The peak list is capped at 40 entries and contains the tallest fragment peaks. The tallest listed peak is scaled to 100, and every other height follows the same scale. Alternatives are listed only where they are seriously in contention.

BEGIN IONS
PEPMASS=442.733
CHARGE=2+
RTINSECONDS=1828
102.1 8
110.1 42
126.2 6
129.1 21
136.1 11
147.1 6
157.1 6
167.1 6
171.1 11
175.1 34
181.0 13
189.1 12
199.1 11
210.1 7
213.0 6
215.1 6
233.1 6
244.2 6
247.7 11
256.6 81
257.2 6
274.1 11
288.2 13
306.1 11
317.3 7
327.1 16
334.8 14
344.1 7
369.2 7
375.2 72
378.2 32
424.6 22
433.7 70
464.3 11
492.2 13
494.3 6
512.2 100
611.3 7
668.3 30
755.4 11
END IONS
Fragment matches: 512.2: y4 | 256.6: y4++ | 375.2: y3 | 433.7: precursor-H2O++ | 110.1: immonium H | 175.1: y1 | 378.2: y7++ | 668.3: y6 | 334.8: y6++ | 288.2: y2 | 492.2: b5-H2O | 189.1: a2 | 247.7: y4-H2O++ | 199.1: b2-H2O | 306.1: y5++ | 755.4: y7 | 274.1: b3 | 102.1: a1 | 611.3: y5 | 369.2: y7-H2O++ | 494.3: y4-H2O | 157.1: y1-H2O
Leading candidate: ESGVHSLR - very high, 99%
Calculated monoisotopic mass: 883.4512 Da
Bond coverage: 7 of 7
Observed mass: 883.451 Da
Residues whose order the peaks leave open: none

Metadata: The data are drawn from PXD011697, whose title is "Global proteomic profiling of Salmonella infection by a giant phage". Origin (species): Salmonella phage SPN3US. Sample conditions: material: cells; medium: M9CA medium with glucose. The peptides come from proteins digested with trypsin. For these measurements the instrument was Orbitrap Fusion Lumos. The fragment scans are low resolution (about ±0.5 m/z).